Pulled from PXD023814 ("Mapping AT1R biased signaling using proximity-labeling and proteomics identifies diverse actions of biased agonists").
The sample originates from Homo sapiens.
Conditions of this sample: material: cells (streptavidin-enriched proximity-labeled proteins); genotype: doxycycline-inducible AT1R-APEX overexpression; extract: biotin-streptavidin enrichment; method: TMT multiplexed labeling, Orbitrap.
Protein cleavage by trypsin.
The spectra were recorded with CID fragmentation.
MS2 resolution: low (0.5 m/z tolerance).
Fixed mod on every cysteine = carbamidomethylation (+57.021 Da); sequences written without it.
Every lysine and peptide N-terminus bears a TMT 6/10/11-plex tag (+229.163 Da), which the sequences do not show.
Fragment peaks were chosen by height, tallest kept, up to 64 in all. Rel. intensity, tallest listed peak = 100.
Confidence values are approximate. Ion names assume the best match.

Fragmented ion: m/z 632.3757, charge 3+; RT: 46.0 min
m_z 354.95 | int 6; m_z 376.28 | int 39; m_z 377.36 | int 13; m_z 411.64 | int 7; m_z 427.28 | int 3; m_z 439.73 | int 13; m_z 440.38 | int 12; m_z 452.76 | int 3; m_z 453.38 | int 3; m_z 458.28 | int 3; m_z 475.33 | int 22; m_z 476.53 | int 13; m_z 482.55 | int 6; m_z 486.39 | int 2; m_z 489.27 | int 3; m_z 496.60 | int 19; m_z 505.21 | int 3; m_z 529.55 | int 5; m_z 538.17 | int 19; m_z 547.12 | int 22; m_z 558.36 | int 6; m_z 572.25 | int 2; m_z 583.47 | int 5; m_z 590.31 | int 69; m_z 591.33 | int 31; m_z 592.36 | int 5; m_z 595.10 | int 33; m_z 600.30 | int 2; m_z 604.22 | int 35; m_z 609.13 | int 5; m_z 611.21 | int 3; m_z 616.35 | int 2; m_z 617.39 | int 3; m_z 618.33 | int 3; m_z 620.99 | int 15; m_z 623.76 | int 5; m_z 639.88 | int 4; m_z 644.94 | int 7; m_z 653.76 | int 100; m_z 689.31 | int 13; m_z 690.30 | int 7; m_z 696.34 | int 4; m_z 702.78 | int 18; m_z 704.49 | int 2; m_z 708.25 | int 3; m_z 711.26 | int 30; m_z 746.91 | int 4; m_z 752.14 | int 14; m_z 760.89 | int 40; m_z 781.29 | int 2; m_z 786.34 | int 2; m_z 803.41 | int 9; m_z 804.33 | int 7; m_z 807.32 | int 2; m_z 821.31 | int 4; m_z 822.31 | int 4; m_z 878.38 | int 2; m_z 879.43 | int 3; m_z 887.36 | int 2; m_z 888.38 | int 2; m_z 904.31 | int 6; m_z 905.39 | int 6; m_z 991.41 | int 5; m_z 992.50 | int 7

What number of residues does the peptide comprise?
13 residues in total.

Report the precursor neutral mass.
Result 1894.105 Da; calc: (m/z − 1.00728) × 3.

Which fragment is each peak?
376.28,y1 +K
475.33,y2 +V
590.31,y3 +D
689.31,y4 +V
803.41,y5 +N
452.76,y6++ +T
878.38,b6
439.73,b6++
496.60,b7++ +I
547.12,b8++ +T
604.22,b9++ +N
653.76,b10++ +V
711.26,b11++ +D
760.89,b12++ +V
458.28,y2-NH3
377.36,y1 iso1
591.33,y3 iso1

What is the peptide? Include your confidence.
HNINIGITNVDVK
Assignment confidence: almost certain
Not ruled out: none found

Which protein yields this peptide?
Choline/ethanolamine transporter FLVCR1 (FLVCR1, Q9Y5Y0), residues 518 to 530.

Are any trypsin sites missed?
No site was missed.

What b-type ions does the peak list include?
b6, b7, b8, b9, b10, b11 and b12.

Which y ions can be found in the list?
y1, y2, y3, y4, y5 and y6.